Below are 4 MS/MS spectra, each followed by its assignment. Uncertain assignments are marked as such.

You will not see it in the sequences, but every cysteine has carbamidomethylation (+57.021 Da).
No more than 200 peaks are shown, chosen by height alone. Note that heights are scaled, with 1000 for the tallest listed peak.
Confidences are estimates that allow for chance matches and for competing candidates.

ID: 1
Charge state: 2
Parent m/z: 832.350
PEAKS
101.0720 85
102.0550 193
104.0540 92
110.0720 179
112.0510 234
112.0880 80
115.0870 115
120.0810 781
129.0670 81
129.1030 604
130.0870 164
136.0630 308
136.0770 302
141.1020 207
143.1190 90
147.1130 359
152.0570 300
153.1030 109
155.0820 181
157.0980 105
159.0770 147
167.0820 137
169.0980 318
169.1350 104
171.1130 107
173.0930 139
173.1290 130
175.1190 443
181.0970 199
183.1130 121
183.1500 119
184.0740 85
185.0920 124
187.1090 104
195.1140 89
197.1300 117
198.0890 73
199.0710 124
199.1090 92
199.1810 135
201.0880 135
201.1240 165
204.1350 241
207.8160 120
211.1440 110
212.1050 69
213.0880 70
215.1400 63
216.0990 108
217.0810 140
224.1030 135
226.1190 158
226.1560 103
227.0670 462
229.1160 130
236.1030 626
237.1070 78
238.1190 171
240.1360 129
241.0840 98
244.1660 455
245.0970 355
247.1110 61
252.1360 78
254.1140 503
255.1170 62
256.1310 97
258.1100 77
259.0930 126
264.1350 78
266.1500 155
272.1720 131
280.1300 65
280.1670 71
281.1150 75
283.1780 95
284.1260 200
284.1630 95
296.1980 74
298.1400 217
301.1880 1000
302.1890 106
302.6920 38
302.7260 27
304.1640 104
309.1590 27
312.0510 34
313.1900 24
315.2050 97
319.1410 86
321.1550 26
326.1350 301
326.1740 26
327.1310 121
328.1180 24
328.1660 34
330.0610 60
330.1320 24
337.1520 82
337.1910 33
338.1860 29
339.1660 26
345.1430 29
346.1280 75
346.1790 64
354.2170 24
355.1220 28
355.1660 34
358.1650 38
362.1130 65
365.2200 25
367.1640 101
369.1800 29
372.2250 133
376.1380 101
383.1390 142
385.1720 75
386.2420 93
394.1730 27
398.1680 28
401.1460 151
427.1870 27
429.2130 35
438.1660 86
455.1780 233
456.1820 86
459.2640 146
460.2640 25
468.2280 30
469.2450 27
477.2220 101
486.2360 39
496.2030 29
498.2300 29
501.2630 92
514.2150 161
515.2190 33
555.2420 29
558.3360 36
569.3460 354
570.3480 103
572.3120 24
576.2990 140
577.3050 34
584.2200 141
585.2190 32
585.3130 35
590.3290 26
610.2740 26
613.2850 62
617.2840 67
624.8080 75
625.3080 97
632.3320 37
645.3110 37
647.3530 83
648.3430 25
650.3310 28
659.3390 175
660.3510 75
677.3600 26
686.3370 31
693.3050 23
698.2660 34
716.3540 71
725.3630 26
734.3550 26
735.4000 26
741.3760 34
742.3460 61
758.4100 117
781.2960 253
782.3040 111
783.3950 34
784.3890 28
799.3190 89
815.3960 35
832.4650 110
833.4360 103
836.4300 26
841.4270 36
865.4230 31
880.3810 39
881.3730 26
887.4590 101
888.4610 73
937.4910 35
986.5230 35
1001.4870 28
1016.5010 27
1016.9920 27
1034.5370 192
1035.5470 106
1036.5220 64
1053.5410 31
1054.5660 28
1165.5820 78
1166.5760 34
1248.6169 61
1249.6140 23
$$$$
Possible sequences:
1) SS(ph)PM(ox)MPTFMVSAPGK (weak, 60%)
2) S(ph)SPM(ox)MPTFMVSAPGK (very weak, 35%)
The peaks do not settle the modification site.
Peak assignments, taking the likeliest candidate: 147.1130 is y1; 204.1350 is y2; 301.1880 is y3; 372.2250 is y4; 836.4300 is y8; 937.4910 is y9; 469.2450 is y9 2+; 1034.5370 is y10; 1165.5820 is y11; 129.1030 is y1-H2O; 130.0870 is y1-NH3; 187.1090 is y2-NH3; 283.1780 is y3-H2O; 284.1630 is y3-NH3; 354.2170 is y4-H2O; 1248.6169 is y12-CH4SO; 254.1140 is b3-H3PO4; 401.1460 is b4-H3PO4; 226.1190 is internal-APG; 238.1190 is internal-SAP-H2O; 256.1310 is internal-SAP; 328.1660 is internal-PTF-H2O; 346.1790 is internal-PTF; 376.1380 is internal-PM(ox)M; 477.2220 is internal-MPTF; 104.0540 is M immonium; 120.0810 is F immonium; 255.1170 is b3-H3PO4 iso1; 302.1890 is y3 iso1; 1035.5470 is y10 iso1; 1166.5760 is y11 iso1; 1249.6140 is y12-CH4SO iso1

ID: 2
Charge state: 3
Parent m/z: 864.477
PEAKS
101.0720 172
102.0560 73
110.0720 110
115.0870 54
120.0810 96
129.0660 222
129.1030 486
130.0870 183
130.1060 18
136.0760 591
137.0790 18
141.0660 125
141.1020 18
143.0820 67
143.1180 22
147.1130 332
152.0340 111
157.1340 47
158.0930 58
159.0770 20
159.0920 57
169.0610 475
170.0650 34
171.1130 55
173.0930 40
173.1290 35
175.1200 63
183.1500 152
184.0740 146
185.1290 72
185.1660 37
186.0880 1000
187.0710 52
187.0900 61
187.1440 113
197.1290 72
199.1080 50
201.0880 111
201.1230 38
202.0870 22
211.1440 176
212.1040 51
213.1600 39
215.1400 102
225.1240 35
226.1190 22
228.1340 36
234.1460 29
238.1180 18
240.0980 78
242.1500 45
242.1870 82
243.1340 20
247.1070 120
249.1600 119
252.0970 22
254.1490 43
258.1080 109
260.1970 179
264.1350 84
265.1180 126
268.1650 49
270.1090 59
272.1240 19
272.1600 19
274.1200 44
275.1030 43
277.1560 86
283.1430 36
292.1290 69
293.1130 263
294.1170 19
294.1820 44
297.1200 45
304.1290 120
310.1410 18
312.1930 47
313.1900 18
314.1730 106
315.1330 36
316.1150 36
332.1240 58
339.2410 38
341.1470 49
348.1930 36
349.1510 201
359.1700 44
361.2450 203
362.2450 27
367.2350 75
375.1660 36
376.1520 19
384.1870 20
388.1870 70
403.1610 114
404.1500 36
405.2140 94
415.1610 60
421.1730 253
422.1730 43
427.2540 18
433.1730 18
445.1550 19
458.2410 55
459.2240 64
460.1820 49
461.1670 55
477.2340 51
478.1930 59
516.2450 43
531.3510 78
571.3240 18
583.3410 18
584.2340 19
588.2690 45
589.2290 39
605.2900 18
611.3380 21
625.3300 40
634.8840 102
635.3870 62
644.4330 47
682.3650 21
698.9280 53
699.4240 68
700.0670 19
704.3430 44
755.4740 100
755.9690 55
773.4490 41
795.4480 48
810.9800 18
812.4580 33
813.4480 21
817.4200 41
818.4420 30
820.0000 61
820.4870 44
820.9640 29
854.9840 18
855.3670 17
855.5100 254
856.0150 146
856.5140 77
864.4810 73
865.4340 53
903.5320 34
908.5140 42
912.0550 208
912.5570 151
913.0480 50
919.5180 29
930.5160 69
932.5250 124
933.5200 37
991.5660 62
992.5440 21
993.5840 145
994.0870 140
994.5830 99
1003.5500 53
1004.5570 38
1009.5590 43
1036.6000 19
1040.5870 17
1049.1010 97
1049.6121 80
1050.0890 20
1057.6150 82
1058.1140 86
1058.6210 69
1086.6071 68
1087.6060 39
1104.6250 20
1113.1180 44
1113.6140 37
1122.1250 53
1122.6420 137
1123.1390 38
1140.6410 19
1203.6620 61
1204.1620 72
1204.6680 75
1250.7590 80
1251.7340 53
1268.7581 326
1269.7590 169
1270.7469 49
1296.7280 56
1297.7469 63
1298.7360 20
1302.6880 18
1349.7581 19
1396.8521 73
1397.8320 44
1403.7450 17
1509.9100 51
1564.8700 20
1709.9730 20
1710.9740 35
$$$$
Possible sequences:
1) GQYEQYLAELKPLREELGITLK (very strong, 99%)
Peak assignments: 147.1130 is y1; 260.1970 is y2; 361.2450 is y3; 531.3510 is y5; 644.4330 is y6; 1268.7581 is y11; 634.8840 is y11 2+; 1396.8521 is y12; 698.9280 is y12 2+; 755.4740 is y13 2+; 820.0000 is y14 2+; 855.5100 is y15 2+; 912.0550 is y16 2+; 993.5840 is y17 2+; 1057.6150 is y18 2+; 1122.1250 is y19 2+; 1203.6620 is y20 2+; 186.0880 is b2; 349.1510 is b3; 478.1930 is b4; 129.1030 is y1-H2O; 130.0870 is y1-NH3; 242.1870 is y2-H2O; 1250.7590 is y11-H2O; 1251.7340 is y11-NH3; 810.9800 is y14-H2O 2+; 903.5320 is y16-NH3 2+; 1049.1010 is y18-NH3 2+; 1113.1180 is y19-H2O 2+; 169.0610 is b2-NH3; 332.1240 is b3-NH3; 460.1820 is b4-H2O; 461.1670 is b4-NH3; 589.2290 is b5-NH3; 158.0930 is a2; 143.1180 is internal-LG-CO; 157.1340 is internal-LA-CO; 171.1130 is internal-LG; 173.0930 is internal-AE-CO; 183.1500 is internal-PL-CO; 185.1290 is internal-LA; 187.1440 is internal-IT-CO; 197.1290 is internal-IT-H2O; 201.0880 is internal-AE; 211.1440 is internal-PL; 215.1400 is internal-IT; 225.1240 is internal-EL-H2O; 240.0980 is internal-EQ-H2O; 243.1340 is internal-EL; 249.1600 is internal-YL-CO; 254.1490 is internal-GIT-H2O; 258.1080 is internal-EQ; 264.1350 is internal-QY-CO; 265.1180 is internal-YE-CO; 272.1600 is internal-GIT; 275.1030 is internal-YE-H2O; 277.1560 is internal-YL; 292.1290 is internal-QY; 293.1130 is internal-YE; 314.1730 is internal-LAE; 339.2410 is internal-LKP; 348.1930 is internal-YLA; 403.1610 is internal-QYE-H2O; 405.2140 is internal-QYL; 421.1730 is internal-QYE; 427.2540 is internal-LAEL; 477.2340 is internal-YLAE; 584.2340 is internal-YEQY; 625.3300 is internal-PLREE; 101.0720 is Q immonium; 102.0560 is E immonium; 136.0760 is Y immonium; 130.1060 is y1-H2O iso1; 137.0790 is Y immonium iso1; 170.0650 is b2-NH3 iso1; 187.0900 is b2 iso1; 294.1170 is internal-YE iso1; 362.2450 is y3 iso1; 422.1730 is internal-QYE iso1; 635.3870 is y11 2+ iso1; 699.4240 is y12 2+ iso1; 755.9690 is y13 2+ iso1; 856.0150 is y15 2+ iso1; 856.5140 is y15 2+ iso2; 912.5570 is y16 2+ iso1; 994.0870 is y17 2+ iso1; 994.5830 is y17 2+ iso2; 1058.1140 is y18 2+ iso1; 1058.6210 is y18 2+ iso2; 1113.6140 is y19-H2O 2+ iso1; 1204.1620 is y20 2+ iso1; 1204.6680 is y20 2+ iso2; 1269.7590 is y11 iso1

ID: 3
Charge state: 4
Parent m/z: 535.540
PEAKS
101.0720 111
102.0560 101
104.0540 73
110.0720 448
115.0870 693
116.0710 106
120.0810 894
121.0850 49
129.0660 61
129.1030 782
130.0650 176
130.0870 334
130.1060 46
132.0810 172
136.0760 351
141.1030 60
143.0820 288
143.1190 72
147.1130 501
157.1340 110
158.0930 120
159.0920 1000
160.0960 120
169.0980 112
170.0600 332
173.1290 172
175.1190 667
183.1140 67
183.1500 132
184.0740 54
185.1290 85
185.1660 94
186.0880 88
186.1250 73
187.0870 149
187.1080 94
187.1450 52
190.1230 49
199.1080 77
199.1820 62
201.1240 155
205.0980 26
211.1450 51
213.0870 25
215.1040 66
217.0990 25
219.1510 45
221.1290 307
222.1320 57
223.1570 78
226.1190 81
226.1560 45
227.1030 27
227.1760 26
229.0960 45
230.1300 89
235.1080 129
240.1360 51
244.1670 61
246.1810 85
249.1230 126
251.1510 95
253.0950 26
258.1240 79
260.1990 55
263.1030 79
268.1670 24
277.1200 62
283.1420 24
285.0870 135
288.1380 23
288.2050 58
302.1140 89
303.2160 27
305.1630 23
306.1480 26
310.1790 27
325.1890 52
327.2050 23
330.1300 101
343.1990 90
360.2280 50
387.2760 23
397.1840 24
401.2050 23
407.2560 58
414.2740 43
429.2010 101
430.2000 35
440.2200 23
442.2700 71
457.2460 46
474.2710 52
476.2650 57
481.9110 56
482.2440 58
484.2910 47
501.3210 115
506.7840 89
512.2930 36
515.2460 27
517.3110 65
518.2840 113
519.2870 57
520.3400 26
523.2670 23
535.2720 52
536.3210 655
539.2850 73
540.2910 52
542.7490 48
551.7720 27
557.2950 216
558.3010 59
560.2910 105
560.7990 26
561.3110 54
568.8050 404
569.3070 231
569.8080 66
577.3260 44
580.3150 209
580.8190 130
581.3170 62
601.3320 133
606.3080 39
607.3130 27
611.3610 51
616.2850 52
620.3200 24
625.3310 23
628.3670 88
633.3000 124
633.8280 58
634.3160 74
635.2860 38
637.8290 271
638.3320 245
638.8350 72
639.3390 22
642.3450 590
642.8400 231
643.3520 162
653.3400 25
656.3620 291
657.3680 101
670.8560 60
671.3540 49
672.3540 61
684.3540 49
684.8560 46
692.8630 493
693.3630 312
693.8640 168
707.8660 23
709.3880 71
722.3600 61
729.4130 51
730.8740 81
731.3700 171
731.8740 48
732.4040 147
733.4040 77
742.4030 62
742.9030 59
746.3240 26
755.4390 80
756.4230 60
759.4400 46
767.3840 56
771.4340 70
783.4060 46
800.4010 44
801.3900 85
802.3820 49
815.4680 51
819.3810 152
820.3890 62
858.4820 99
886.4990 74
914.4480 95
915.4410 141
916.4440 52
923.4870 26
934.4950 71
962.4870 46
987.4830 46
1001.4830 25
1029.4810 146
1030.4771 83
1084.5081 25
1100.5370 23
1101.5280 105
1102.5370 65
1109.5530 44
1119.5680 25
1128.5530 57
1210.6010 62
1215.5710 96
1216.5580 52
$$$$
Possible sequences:
1) KVDVDVVTFGQYMRPTKR (very strong, 99%)
Peak assignments: 175.1190 is y1; 303.2160 is y2; 501.3210 is y4; 476.2650 is y7 2+; 568.8050 is y9 2+; 642.3450 is y10 2+; 692.8630 is y11 2+; 742.4030 is y12 2+; 343.1990 is b3; 442.2700 is b4; 557.2950 is b5; 656.3620 is b6; 755.4390 is b7; 158.0930 is y1-NH3; 484.2910 is y4-NH3; 771.4340 is y6-NH3; 934.4950 is y7-NH3; 1119.5680 is y9-NH3; 560.2910 is y9-NH3 2+; 633.8280 is y10-NH3 2+; 684.3540 is y11-NH3 2+; 783.4060 is y13-NH3 2+; 211.1450 is b2-NH3; 325.1890 is b3-H2O; 539.2850 is b5-H2O; 414.2740 is a4; 628.3670 is a6; 288.1380 is internal-TFG-H2O; 306.1480 is internal-TFG; 327.2050 is internal-PTK; 330.1300 is internal-DVD; 429.2010 is internal-VDVD; 101.0720 is Q immonium; 104.0540 is M immonium; 120.0810 is F immonium; 136.0760 is Y immonium; 121.0850 is F immonium iso1; 430.2000 is internal-VDVD iso1; 540.2910 is b5-H2O iso1; 558.3010 is b5 iso1; 569.3070 is y9 2+ iso1; 569.8080 is y9 2+ iso2; 657.3680 is b6 iso1; 684.8560 is y11-NH3 2+ iso1; 693.3630 is y11 2+ iso1; 693.8640 is y11 2+ iso2; 742.9030 is y12 2+ iso1

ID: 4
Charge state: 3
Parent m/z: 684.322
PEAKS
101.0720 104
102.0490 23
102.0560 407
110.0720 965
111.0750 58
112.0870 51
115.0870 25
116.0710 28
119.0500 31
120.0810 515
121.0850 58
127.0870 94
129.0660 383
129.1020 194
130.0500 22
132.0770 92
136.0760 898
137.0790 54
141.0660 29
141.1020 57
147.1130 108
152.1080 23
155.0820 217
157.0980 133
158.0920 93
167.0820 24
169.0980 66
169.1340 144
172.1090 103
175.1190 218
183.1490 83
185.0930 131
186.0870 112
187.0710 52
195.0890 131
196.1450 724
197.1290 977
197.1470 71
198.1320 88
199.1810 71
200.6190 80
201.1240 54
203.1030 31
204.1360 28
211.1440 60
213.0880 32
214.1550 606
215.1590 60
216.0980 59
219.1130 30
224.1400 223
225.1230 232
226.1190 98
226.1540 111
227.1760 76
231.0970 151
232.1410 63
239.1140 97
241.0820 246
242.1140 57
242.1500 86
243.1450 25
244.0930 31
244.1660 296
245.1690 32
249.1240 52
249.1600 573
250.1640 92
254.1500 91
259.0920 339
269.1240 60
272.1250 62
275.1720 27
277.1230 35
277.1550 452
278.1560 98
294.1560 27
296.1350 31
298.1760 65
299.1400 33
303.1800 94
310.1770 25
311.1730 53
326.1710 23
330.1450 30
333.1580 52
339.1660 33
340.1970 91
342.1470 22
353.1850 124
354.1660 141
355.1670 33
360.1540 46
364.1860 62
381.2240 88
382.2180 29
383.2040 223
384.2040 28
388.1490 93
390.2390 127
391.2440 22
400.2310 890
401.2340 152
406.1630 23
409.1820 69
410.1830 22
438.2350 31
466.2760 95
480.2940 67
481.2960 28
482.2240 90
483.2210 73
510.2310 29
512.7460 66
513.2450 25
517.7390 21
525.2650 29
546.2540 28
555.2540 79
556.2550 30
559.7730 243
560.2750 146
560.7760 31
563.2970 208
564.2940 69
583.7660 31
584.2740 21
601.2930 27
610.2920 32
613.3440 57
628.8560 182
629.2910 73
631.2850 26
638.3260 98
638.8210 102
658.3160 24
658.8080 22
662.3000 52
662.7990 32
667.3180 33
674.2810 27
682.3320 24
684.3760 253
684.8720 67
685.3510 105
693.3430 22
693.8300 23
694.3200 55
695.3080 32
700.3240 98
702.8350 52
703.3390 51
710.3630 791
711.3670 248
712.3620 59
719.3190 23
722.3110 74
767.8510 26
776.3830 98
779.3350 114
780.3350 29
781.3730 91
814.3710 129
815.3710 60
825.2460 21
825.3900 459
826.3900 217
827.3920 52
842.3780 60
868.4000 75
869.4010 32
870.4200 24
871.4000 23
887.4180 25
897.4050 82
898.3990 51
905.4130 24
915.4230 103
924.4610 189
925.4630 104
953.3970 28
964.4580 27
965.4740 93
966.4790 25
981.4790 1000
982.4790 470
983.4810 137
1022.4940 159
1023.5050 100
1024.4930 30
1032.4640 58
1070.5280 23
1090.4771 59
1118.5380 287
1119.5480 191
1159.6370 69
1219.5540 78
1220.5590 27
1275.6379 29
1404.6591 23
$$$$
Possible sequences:
1) QIEEFANTHGVDFYPAGR (very strong, 99%)
Peak assignments: 175.1190 is y1; 232.1410 is y2; 303.1800 is y3; 400.2310 is y4; 200.6190 is y4 2+; 563.2970 is y5; 710.3630 is y6; 825.3900 is y7; 924.4610 is y8; 981.4790 is y9; 1118.5380 is y10; 559.7730 is y10 2+; 610.2920 is y11 2+; 667.3180 is y12 2+; 1404.6591 is y13; 702.8350 is y13 2+; 905.4130 is y16 2+; 242.1500 is b2; 158.0920 is y1-NH3; 382.2180 is y4-H2O; 383.2040 is y4-NH3; 693.3430 is y6-NH3; 964.4580 is y9-NH3; 601.2930 is y11-H2O 2+; 658.3160 is y12-H2O 2+; 658.8080 is y12-NH3 2+; 693.8300 is y13-H2O 2+; 694.3200 is y13-NH3 2+; 767.8510 is y14-NH3 2+; 224.1400 is b2-H2O; 225.1230 is b2-NH3; 353.1850 is b3-H2O; 354.1660 is b3-NH3; 482.2240 is b4-H2O; 629.2910 is b5-H2O; 700.3240 is b6-H2O; 814.3710 is b7-H2O; 915.4230 is b8-H2O; 555.2540 is b10-H2O 2+; 662.3000 is b12-H2O 2+; 101.0720 is a1; 214.1550 is a2; 129.0660 is internal-AG; 129.1020 is internal-GV-CO; 141.1020 is internal-PA-CO; 157.0980 is internal-GV; 169.0980 is internal-PA; 186.0870 is internal-AN; 195.0890 is internal-HG; 216.0980 is internal-NT; 219.1130 is internal-FA; 226.1190 is internal-PAG; 231.0970 is internal-EE-CO; 239.1140 is internal-TH; 241.0820 is internal-EE-H2O; 259.0920 is internal-EE; 272.1250 is internal-GVD; 294.1560 is internal-HGV; 296.1350 is internal-THG; 333.1580 is internal-FAN; 388.1490 is internal-EEF-H2O; 406.1630 is internal-EEF; 409.1820 is internal-HGVD; 102.0560 is E immonium; 110.0720 is H immonium; 112.0870 is R-NH3 immonium; 120.0810 is F immonium; 136.0760 is Y immonium; 111.0750 is H immonium iso1; 121.0850 is F immonium iso1; 137.0790 is Y immonium iso1; 215.1590 is a2 iso1; 355.1670 is b3-NH3 iso1; 384.2040 is y4-NH3 iso1; 401.2340 is y4 iso1; 410.1830 is internal-HGVD iso1; 560.2750 is y10 2+ iso1; 560.7760 is y10 2+ iso2; 662.7990 is b12-H2O 2+ iso1; 703.3390 is y13 2+ iso1; 711.3670 is y6 iso1; 815.3710 is b7-H2O iso1; 826.3900 is y7 iso1; 827.3920 is y7 iso2; 925.4630 is y8 iso1; 982.4790 is y9 iso1; 983.4810 is y9 iso2; 1119.5480 is y10 iso1

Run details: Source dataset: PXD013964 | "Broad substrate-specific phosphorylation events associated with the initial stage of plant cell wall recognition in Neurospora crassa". The sample was prepared from Neurospora crassa. Protein cleavage by trypsin. The measurements were made on Q Exactive.